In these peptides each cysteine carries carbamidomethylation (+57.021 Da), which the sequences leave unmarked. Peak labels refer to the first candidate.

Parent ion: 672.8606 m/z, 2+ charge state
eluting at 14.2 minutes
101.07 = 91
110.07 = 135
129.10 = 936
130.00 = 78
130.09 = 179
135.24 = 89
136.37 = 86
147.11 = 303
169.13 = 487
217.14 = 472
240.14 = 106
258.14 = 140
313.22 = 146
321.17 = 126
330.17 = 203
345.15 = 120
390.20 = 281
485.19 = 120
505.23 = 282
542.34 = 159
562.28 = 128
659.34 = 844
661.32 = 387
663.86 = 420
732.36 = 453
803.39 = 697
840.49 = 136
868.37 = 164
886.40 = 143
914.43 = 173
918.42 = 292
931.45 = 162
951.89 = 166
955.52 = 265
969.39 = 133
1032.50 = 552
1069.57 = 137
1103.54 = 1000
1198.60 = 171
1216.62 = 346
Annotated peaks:
147.11 y(1)
390.20 y(3)
505.23 y(4)
661.32 y(6)
732.36 y(7)
803.39 y(8)
931.45 y(9)
1032.50 y(10)
1103.54 y(11)
1216.62 y(12)
313.22 b(3)
542.34 b(5)
840.49 b(9)
955.52 b(10)
1069.57 b(11)
1198.60 b(12)
129.10 y(1)-H2O
130.09 y(1)-NH3
258.14 y(2)-H2O
914.43 y(9)-NH3
663.86 parent-H2O++
101.07 Imm-Q
Call: KLATQAAGVDNEK
Probability correct: 0.99
Modifications: none; Formula: C56H97N17O21; Calculated mass: 1343.7045 Da; Backbone bonds with an ion: 11 of 12; From protein: DnaK family protein (TGME49_226830, S8F106); Protein's organism: Toxoplasma gondii; Neutral mass: 1343.707 Da; Order not fixed by the main ion series: G8-V9
Looks chimeric with: IMDEHNQTQDGSPGTEQK (3+, m/z 672.30): y(5) 562.28, y(6) 659.34, b(7) 868.37, y(9) 918.42

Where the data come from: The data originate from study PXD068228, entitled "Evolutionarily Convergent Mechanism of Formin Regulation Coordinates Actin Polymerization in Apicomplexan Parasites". The sample analysed here came from Toxoplasma gondii ME49. Experimental condition: strain: ME49; extract: in-gel tryptic digest. The digest was prepared with trypsin. Spectra from Orbitrap Eclipse.